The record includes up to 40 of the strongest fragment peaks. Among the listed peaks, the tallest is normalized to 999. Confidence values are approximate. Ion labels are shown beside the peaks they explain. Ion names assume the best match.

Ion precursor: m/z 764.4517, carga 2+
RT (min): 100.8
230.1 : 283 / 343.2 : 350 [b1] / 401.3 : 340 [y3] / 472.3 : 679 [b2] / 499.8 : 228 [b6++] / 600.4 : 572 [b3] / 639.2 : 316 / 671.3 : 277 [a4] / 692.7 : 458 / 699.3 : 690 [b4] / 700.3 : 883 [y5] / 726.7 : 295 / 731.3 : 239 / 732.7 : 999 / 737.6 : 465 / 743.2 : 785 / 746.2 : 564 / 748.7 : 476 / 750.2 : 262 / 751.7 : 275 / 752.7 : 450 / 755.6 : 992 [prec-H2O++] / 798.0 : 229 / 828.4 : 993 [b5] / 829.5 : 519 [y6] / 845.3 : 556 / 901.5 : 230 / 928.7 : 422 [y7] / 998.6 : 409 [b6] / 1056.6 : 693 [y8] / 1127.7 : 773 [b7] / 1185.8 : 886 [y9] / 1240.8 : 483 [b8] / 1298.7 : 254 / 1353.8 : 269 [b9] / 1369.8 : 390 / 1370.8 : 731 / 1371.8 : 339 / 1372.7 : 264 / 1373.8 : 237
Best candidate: [TMT6plex]-LEQVEK[Acetyl]ELLR (0.99)
Modifications: a TMT 6/10/11-plex tag on the N-terminus and acetylation on K6
Elemental formula: C65[13C]4H119N16[15N]O21
Monoisotopic mass: 1526.8871 Da
Mass error: +1.1 ppm
Bonds covered: 9 of 9
Organism: Homo sapiens
Residues the ladder does not order: none

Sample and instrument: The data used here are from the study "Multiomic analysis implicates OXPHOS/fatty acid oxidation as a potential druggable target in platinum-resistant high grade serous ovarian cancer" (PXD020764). Species sampled: Homo sapiens. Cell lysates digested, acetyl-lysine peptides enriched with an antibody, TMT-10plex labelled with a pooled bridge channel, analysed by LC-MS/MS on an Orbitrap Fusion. The protease used was trypsin. Spectra were acquired by CID fragmentation; the instrument was Orbitrap Fusion. The fragment scans are low resolution (about ±0.5 m/z).